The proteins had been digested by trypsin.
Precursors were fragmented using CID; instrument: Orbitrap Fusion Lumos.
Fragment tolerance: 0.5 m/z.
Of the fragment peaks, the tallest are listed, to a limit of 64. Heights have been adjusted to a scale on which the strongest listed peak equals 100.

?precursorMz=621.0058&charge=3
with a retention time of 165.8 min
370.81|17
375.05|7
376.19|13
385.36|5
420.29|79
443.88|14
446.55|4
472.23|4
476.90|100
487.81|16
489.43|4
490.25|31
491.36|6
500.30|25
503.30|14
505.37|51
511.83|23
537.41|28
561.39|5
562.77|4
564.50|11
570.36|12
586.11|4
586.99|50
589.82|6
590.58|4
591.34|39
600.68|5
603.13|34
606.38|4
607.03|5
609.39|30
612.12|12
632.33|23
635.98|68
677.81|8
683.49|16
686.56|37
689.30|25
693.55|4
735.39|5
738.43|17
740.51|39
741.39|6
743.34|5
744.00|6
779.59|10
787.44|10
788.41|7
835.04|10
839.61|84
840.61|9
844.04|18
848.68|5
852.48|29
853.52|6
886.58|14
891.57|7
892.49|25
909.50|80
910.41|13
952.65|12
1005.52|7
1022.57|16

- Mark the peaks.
  490.25 y(4), 591.34 y(5), 738.43 y(6), 852.48 y(7), 909.50 y(8), 1022.57 y(9), 511.83 y(9)^2, 561.39 y(10)^2, 589.82 y(11)^2, 570.36 b(4), 683.49 b(5), 740.51 b(6), 839.61 b(7), 952.65 b(8), 476.90 b(8)^2, 505.37 b(9)^2, 635.98 b(11)^2, 686.56 b(12)^2, 744.00 b(13)^2, 779.59 b(14)^2, 844.04 b(15)^2, 472.23 y(4)-H2O, 892.49 y(8)-NH3, 1005.52 y(9)-NH3, 835.04 b(15)-H2O^2, 491.36 y(4) 13C, 741.39 b(6) 13C, 840.61 b(7) 13C, 853.52 y(7) 13C, 910.41 y(8) 13C

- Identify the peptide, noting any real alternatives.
  [TMT6plex]-PATAIGVIGNFTDAER - firm, 99%